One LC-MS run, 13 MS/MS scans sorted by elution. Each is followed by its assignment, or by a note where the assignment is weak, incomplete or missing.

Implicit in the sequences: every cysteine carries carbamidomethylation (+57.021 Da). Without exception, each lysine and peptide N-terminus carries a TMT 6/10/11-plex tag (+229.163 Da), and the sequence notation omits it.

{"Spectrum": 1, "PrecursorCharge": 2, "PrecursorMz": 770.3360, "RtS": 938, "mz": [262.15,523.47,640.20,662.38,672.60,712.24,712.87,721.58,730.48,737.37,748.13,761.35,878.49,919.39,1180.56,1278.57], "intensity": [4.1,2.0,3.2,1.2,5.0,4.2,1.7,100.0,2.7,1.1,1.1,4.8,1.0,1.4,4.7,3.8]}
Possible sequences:
#1 SHS[+79.9663]AGEVGEDSR (about even)
#2 S[+79.9663]HSAGEVGEDSR (less likely)
Positional isomers that this scan does not fully resolve.
Annotated peaks, assuming the first:
262.15  y(2)
523.47  b(3)-H3PO4
662.38  y(6)
721.58  precursor-H3PO4++
761.35  precursor-H2O++
878.49  b(6)
1180.56  b(10)-H3PO4
1278.57  b(10)

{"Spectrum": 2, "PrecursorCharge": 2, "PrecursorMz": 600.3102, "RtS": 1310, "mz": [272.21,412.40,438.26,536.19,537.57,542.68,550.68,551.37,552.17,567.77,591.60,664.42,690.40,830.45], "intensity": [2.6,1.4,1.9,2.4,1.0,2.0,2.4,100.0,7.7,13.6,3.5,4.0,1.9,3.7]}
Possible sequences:
#1 VTPHPS[+79.9663]PR (highly likely)
#2 VT[+79.9663]PHPSPR (less likely)
Positional isomers that this scan does not fully resolve.
Precursor mass error: -0.3 ppm
Annotated peaks, assuming the first:
272.21  y(2)
438.26  y(4)-H3PO4
536.19  y(4)
551.37  precursor-H3PO4++
591.60  precursor-H2O++
664.42  b(4)
830.45  b(6)-H3PO4

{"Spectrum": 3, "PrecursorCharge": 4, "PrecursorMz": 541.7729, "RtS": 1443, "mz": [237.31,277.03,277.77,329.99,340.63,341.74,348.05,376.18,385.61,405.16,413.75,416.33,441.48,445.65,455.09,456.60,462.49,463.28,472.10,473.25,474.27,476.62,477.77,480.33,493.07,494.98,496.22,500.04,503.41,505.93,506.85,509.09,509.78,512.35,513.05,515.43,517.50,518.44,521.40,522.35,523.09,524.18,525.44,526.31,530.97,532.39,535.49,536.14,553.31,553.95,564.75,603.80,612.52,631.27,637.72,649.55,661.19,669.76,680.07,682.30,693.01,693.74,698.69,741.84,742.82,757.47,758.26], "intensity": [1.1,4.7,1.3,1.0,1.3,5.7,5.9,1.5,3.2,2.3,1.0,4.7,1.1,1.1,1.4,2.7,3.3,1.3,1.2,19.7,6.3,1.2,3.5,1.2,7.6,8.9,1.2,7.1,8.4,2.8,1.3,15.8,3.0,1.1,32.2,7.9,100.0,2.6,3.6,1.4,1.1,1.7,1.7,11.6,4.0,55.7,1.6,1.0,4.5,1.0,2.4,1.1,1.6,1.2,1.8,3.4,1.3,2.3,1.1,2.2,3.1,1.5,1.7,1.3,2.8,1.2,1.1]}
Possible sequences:
#1 SVHESGQNHRYS[+79.9663]PK (highly likely)
Precursor mass error: -0.1 ppm
Annotated peaks:
416.33  b(2)
473.25  y(2)
474.27  y(2) iso1
477.77  b(7)++
494.98  y(10)+++
509.09  b(11)+++
517.50  precursor-H3PO4++++
553.31  b(3)
649.55  y(9)-H3PO4++
669.76  y(8)++
682.30  b(4)
693.01  y(10)-H3PO4++

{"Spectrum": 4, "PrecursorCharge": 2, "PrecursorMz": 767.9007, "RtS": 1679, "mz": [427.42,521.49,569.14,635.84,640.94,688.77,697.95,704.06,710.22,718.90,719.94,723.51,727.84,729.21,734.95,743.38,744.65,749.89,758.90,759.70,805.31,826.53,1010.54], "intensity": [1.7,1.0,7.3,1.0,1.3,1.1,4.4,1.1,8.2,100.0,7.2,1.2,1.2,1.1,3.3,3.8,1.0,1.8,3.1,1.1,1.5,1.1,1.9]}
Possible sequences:
#1 QS[+79.9663]PSPSTRPIR (more likely than not)
#2 QSPS[+79.9663]PSTRPIR (less likely)
Positional isomers that this scan does not fully resolve.
Annotated peaks, assuming the first:
718.90  precursor-H3PO4++
758.90  precursor-H2O++

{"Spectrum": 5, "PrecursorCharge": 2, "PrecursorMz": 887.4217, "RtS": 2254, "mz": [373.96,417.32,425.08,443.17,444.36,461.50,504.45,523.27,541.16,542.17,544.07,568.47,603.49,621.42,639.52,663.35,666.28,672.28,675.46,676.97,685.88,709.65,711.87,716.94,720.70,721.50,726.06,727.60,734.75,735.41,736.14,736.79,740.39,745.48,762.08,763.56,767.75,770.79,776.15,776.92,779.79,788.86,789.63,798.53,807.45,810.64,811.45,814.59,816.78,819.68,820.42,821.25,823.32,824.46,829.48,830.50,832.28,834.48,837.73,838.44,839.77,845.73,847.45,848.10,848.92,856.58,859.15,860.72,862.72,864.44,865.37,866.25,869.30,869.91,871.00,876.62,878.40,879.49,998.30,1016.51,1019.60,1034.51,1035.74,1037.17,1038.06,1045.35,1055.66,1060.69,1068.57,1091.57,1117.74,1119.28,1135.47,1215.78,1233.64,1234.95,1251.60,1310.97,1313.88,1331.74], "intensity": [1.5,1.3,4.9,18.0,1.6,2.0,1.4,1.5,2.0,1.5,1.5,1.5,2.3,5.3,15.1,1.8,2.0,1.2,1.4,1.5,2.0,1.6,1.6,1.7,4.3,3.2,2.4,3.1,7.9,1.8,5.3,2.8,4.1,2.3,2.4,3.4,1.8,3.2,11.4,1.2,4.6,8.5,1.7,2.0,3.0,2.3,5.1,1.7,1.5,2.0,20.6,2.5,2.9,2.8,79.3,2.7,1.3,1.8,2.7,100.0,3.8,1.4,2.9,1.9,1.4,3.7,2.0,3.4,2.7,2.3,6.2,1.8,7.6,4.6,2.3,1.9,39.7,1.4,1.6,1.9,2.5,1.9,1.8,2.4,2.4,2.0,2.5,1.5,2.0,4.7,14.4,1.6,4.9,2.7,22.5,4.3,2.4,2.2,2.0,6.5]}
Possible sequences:
#1 GSS[+79.9663]PTHSATPVHTSV (more likely than not)
#2 GSSPT[+79.9663]HSATPVHTSV (less likely)
Positional isomers that this scan does not fully resolve.
Annotated peaks, assuming the first:
443.17  y(4) or b(3)-H3PO4
541.16  b(3)
621.42  y(6)-H2O
639.52  y(6)
740.39  y(7)
811.45  y(8)
838.44  precursor-H3PO4++
865.37  b(7)-H3PO4
866.25  b(7)-H3PO4 iso1
878.40  precursor-H2O++
1135.47  b(9)
1233.64  y(12) or b(11)-H3PO4
1331.74  b(11)

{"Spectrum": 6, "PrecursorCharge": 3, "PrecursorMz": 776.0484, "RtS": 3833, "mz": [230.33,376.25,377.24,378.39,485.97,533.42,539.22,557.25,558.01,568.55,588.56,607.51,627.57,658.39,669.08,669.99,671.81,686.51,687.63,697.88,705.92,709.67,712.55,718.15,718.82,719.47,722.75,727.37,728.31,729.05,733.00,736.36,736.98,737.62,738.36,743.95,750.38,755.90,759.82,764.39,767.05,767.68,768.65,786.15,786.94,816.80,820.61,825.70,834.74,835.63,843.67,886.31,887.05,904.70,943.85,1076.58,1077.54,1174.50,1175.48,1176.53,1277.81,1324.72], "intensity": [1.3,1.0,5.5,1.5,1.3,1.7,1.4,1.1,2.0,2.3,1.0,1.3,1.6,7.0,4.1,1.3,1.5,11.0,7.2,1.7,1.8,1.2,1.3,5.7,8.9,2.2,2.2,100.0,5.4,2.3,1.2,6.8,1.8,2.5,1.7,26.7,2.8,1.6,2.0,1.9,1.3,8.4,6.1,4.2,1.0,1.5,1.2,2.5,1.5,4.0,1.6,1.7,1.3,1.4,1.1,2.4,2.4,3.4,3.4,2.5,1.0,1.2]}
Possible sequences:
#1 IAEDPSRDGPS[+79.9663]PTSGSSK (more likely than not)
#2 IAEDPS[+79.9663]RDGPSPTSGSSK (less likely)
Positional isomers that this scan does not fully resolve.
Annotated peaks, assuming the first:
658.39  b(4)
669.08  b(11)-H3PO4++
727.37  a(5)
737.62  y(13)-H3PO4++
767.68  b(13)-H3PO4++

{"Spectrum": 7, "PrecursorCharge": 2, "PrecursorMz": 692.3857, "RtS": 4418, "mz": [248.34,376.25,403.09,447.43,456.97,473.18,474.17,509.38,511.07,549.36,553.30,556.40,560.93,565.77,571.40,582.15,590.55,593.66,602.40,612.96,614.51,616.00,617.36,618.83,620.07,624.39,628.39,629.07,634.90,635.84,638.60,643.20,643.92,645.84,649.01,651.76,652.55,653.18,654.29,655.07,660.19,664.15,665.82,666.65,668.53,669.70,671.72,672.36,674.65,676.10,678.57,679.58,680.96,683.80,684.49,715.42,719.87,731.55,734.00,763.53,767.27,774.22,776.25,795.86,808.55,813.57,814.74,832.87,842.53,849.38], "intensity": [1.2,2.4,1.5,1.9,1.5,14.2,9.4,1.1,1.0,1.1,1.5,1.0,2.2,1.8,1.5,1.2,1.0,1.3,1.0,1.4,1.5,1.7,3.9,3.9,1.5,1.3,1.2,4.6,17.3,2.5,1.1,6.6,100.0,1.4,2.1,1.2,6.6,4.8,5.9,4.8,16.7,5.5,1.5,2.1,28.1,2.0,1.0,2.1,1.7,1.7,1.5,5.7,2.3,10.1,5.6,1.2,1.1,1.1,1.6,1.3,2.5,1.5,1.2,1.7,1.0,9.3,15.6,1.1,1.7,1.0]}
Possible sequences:
#1 SSS[+79.9663]PVGLAK (about even)
#2 S[+79.9663]SSPVGLAK (less likely)
#3 SS[+79.9663]SPVGLAK (less likely)
Positional isomers that this scan does not fully resolve.
Annotated peaks, assuming the first:
473.18  b(3)-H3PO4
617.36  y(4)
668.53  b(4)
669.70  b(4) iso1
767.27  b(5)
813.57  y(6)

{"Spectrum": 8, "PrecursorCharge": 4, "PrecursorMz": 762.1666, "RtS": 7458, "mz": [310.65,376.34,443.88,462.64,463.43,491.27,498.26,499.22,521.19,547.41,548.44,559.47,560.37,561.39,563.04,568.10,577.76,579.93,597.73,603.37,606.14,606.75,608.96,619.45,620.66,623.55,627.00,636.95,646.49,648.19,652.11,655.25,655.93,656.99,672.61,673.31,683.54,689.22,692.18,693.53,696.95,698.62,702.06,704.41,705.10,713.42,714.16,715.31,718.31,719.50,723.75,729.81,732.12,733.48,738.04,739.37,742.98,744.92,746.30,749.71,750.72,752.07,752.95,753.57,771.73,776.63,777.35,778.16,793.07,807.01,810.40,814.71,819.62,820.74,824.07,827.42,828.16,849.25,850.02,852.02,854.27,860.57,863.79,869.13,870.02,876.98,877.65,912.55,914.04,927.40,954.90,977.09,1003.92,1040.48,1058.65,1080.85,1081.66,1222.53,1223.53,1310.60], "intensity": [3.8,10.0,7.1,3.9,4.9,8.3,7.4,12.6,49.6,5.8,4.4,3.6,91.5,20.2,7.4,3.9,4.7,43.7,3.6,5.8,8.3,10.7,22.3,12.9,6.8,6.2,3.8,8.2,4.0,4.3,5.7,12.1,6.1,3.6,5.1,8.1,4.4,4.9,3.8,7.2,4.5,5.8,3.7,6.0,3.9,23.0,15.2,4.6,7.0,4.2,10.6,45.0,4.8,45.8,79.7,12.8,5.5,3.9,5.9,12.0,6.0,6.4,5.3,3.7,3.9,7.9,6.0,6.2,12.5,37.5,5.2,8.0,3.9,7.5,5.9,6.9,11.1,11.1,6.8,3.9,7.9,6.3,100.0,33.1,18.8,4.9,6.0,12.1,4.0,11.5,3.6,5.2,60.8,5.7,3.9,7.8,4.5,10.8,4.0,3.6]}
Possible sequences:
#1 ALVTSGS[+79.9663]PAESPLKEPGPAVQDK (more likely than not)
#2 ALVTS[+79.9663]GSPAESPLKEPGPAVQDK (less likely)
#3 ALVT[+79.9663]SGSPAESPLKEPGPAVQDK (less likely)
Positional isomers that this scan does not fully resolve.
Annotated peaks, assuming the first:
376.34  y(1)
491.27  y(2)
521.19  y(8)++
579.93  y(12)+++
606.75  b(11)-H3PO4++
608.96  y(13)+++
619.45  y(3)
655.25  b(11)++ or b(12)-H3PO4++
718.31  y(4)
719.50  y(4) iso1
738.04  precursor-H3PO4++++
827.42  b(7)-H3PO4
869.13  y(12)++
912.55  y(13)++
977.09  y(14)++
1003.92  b(15)++
1040.48  y(8)
1222.53  b(10)
1223.53  b(10) iso1

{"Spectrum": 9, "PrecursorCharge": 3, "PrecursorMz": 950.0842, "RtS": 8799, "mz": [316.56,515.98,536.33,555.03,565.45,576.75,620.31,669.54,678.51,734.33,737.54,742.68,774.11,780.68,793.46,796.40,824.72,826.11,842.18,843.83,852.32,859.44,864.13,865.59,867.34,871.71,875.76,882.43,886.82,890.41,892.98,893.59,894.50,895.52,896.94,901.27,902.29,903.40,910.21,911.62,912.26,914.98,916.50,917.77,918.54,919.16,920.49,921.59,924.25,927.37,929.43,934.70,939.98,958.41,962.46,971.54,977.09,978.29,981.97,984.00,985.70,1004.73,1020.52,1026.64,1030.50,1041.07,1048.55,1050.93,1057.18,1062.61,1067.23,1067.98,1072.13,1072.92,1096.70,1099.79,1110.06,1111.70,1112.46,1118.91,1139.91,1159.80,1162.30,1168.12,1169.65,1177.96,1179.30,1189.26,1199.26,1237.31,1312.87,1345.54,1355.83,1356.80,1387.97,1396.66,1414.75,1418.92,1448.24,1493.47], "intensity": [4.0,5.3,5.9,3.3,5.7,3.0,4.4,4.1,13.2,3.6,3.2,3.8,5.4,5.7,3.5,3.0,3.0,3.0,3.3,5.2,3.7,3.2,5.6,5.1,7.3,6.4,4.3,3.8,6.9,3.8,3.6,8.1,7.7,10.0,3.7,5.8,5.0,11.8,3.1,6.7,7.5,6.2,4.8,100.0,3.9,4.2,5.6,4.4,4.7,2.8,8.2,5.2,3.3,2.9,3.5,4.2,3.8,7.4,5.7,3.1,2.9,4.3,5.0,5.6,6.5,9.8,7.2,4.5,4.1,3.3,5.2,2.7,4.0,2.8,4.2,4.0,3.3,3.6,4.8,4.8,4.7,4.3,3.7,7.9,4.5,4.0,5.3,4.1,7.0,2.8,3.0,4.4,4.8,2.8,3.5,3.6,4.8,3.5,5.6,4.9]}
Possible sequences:
#1 GYTSEDDT[+79.9663]WEPEVHLEDCK (about even)
#2 GYTS[+79.9663]EDDTWEPEVHLEDCK (less likely)
#3 GYT[+79.9663]SEDDTWEPEVHLEDCK (less likely)
Positional isomers that this scan does not fully resolve.
Annotated peaks, assuming the first:
536.33  y(2)
678.51  y(9)++
882.43  b(6)
893.59  y(5)
917.77  precursor-H3PO4+++
929.43  b(14)-H3PO4++
1030.50  y(6)
1041.07  y(14)++
1355.83  y(9)
1356.80  y(9) iso1

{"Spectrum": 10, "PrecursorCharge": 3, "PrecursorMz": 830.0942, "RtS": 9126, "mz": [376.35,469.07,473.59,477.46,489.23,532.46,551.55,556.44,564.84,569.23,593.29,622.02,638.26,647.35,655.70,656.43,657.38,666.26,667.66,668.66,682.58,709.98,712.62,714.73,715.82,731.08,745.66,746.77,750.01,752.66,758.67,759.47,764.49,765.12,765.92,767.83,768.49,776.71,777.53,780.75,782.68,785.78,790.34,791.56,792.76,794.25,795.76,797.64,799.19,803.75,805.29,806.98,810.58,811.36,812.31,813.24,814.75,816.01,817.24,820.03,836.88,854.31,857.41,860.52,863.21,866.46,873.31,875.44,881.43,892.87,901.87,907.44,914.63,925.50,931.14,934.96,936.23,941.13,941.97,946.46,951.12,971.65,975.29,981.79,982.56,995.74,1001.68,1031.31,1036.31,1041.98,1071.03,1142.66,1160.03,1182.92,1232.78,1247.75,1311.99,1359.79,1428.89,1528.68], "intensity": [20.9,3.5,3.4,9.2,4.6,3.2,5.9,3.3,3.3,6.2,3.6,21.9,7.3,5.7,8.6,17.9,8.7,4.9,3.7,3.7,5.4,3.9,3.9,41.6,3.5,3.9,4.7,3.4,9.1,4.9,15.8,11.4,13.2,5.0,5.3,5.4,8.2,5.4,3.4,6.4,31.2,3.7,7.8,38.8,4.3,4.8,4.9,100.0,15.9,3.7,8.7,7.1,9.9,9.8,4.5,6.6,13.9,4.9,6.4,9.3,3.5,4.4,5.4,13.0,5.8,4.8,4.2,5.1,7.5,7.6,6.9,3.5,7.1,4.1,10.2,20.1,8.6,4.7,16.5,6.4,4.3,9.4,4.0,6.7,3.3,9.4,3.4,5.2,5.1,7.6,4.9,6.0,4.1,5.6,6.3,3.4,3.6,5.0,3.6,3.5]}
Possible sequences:
#1 MERPSISVIS[+79.9663]PTS[+79.9663]PGALK (highly likely)
Precursor mass error: -0.3 ppm
Annotated peaks:
376.35  y(1)
489.23  y(2)
622.02  b(9)++
656.43  b(10)-H3PO4++
714.73  y(5)
715.82  y(5) iso1
764.49  y(12)-H2O++
797.64  precursor-H3PO4+++
881.43  y(6)
925.50  b(6)-H2O
936.23  b(14)++
1359.79  y(10)

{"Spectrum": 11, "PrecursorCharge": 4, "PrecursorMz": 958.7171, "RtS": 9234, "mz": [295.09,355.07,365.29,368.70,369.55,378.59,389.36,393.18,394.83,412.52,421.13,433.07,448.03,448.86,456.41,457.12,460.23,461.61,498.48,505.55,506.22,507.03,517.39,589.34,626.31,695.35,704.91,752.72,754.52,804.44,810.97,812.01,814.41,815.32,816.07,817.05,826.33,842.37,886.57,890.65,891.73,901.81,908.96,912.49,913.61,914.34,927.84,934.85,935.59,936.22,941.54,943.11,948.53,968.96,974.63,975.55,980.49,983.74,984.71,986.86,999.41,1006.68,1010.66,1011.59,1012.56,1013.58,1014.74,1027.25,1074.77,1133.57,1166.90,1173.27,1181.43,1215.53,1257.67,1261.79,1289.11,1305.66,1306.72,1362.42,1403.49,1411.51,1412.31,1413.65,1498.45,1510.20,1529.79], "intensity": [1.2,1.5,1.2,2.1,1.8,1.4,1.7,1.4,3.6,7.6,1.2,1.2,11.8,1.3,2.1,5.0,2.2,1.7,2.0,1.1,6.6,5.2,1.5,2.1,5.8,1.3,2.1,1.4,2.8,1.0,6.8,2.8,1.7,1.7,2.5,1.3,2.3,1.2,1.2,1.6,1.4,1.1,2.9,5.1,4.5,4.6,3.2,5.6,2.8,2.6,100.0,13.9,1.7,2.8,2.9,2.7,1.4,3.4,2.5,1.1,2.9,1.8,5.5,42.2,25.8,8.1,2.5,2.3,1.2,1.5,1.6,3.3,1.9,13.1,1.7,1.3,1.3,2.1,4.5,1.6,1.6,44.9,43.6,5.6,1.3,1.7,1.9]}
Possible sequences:
#1 SPPDQSAVPNT[+79.9663]PPST[+79.9663]PVKLEEDLPQEPTSR (more likely than not)
#2 SPPDQSAVPNT[+79.9663]PPS[+79.9663]TPVKLEEDLPQEPTSR (less likely)
#3 SPPDQSAVPNTPPS[+79.9663]T[+79.9663]PVKLEEDLPQEPTSR (less likely)
Positional isomers that this scan does not fully resolve.
Annotated peaks, assuming the first:
448.03  b(7)-H2O++
460.23  y(4)
589.34  y(5)
626.31  b(4)
754.52  b(5)
912.49  b(7)
941.54  y(22)+++ or y(23)-H3PO4+++
1011.59  b(8)
1012.56  b(8) iso1
1215.53  y(19)++
1411.51  y(22)++
1413.65  y(12)

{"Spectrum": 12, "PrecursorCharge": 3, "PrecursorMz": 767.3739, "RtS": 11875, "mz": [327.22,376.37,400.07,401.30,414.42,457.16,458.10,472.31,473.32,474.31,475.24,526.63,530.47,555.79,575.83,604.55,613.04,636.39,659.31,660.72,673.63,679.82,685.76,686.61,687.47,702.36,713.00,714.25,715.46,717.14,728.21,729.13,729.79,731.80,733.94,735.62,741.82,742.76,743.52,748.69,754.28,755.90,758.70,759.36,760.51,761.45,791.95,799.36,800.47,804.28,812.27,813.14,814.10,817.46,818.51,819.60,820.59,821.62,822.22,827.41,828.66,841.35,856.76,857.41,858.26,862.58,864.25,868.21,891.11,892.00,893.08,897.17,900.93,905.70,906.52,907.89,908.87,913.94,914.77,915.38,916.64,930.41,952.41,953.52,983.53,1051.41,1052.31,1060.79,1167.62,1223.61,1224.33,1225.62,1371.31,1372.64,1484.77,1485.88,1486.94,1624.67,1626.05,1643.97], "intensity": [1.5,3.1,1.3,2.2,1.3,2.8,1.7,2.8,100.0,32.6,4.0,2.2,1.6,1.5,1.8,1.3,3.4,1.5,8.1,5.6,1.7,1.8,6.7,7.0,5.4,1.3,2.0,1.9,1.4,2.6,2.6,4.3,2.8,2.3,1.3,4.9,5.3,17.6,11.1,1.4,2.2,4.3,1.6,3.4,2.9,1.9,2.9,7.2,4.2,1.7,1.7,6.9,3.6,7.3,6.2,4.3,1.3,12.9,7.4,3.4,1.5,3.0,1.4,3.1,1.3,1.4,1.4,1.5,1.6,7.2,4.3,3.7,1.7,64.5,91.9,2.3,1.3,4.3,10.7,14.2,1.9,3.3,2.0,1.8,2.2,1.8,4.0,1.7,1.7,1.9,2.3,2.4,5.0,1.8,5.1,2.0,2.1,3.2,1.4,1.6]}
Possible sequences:
#1 SS[+79.9663]SMSYVDGFIGTWPK (less likely)
#2 SSSMS[+79.9663]YVDGFIGTWPK (less likely)
#3 SSS[+79.9663]MSYVDGFIGTWPK (less likely)
#4 S[+79.9663]SSMSYVDGFIGTWPK (less likely)
Positional isomers that this scan does not fully resolve.
Annotated peaks, assuming the first:
376.37  y(1)
473.32  y(2)
474.31  y(2) iso1
659.31  y(3)
685.76  b(10)++
742.76  b(11)++
799.36  y(5)-H2O
817.46  y(5)
821.62  b(13)++
905.70  b(14)-H2O++
913.94  b(15)-H3PO4++
914.77  b(14)++
930.41  y(6)
952.41  b(6)

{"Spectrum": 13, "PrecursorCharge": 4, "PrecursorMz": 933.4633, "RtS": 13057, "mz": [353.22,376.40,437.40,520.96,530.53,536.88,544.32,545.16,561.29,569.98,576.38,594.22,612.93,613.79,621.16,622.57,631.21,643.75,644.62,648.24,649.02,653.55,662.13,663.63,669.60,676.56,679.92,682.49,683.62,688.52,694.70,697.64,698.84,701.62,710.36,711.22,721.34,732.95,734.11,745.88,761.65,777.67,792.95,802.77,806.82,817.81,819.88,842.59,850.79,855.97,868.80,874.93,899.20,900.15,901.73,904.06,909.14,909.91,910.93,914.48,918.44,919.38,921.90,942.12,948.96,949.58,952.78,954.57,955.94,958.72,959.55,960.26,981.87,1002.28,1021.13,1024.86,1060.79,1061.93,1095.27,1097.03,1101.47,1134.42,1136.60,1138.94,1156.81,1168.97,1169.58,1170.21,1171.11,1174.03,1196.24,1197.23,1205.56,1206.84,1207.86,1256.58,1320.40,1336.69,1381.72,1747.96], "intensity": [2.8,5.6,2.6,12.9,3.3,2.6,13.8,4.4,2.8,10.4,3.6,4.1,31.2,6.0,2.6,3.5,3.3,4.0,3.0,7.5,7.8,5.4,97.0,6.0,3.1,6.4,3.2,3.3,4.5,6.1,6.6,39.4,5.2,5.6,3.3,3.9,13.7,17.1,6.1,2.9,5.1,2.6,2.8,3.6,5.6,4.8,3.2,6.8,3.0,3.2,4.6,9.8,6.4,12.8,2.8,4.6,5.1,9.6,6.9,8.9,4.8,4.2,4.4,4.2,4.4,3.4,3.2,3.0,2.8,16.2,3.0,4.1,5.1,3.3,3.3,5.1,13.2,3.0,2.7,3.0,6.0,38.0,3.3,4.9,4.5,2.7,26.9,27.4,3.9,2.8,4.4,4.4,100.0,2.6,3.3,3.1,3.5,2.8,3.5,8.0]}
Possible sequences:
#1 GAS[+79.9663]PVPESSLTADLLSVDAFAAPSPASTAS[+79.9663]PAK (more likely than not)
#2 GAS[+79.9663]PVPESSLTADLLSVDAFAAPSPAS[+79.9663]TASPAK (less likely)
Positional isomers that this scan does not fully resolve.
Annotated peaks, assuming the first:
376.40  y(1)
520.96  y(9)-H3PO4++
544.32  y(3)
545.16  y(3) iso1
569.98  y(9)++
612.93  y(11)-H3PO4++
662.13  y(11)++
697.64  y(12)++
711.22  y(4)
721.34  b(5)
732.95  y(13)++
792.95  y(15)-H3PO4++
874.93  b(15)++
948.96  y(17)++
958.72  b(17)-H2O++
1060.79  b(19)++
1134.42  b(20)++
1136.60  b(10)-H3PO4
1169.58  b(21)++
1205.56  b(22)++
1747.96  b(15)

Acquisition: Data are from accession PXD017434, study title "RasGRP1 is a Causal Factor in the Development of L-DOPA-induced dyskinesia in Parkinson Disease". Sample: Mus musculus. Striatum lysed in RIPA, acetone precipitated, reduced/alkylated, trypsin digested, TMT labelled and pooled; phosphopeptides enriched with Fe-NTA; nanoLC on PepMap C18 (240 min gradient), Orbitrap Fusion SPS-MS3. The peptides come from proteins digested with trypsin. Tandem mass spectra were obtained on Orbitrap Fusion by means of CID fragmentation. Fragment m/z values are accurate only to about 0.5.